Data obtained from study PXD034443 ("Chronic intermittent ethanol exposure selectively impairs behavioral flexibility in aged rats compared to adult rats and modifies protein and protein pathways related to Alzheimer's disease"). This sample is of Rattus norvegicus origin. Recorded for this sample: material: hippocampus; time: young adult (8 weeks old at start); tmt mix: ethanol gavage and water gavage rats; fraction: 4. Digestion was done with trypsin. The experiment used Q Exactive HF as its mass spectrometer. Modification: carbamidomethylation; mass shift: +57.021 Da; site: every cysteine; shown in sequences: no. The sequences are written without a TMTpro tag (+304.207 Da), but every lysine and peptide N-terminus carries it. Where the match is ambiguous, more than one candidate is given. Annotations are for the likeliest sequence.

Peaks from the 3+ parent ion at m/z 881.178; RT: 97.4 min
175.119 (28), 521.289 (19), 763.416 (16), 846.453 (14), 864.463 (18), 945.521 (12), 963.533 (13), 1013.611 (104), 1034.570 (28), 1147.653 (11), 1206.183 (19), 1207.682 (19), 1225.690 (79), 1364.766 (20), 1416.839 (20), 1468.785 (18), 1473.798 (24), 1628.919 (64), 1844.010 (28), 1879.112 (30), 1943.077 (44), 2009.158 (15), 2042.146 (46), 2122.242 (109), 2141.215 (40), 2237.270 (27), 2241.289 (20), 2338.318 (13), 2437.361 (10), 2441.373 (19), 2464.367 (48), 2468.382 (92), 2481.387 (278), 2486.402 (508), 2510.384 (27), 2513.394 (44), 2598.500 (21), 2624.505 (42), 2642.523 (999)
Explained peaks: {"175.119": "y1", "521.289": "b2", "763.416": "b4", "846.453": "b5-H2O", "864.463": "b5", "945.521": "b6-H2O", "963.533": "b6", "1013.611": "y10", "1034.570": "b7", "1147.653": "b8", "1207.682": "y12-H2O", "1225.690": "y12", "1364.766": "y13-NH3", "1416.839": "b10", "1628.919": "b12", "1844.010": "b15", "1879.112": "y18", "1943.077": "b16", "2042.146": "b17", "2141.215": "b18"}
ID: TDLETVALIRPDGSAVVVVLNR
Estimated confidence: 0.99
Also possible: nothing close
Monoisotopic mass: 2640.5135 Da
Backbone bonds with an ion: 13 of 21
From protein: Glucosylceramidase (Gba1, B2RYC9)
Species: Rattus norvegicus
Residues the ladder does not order: T1-D2, L3-E4, I9-R10, P11-D12, G13-A15, V19-N21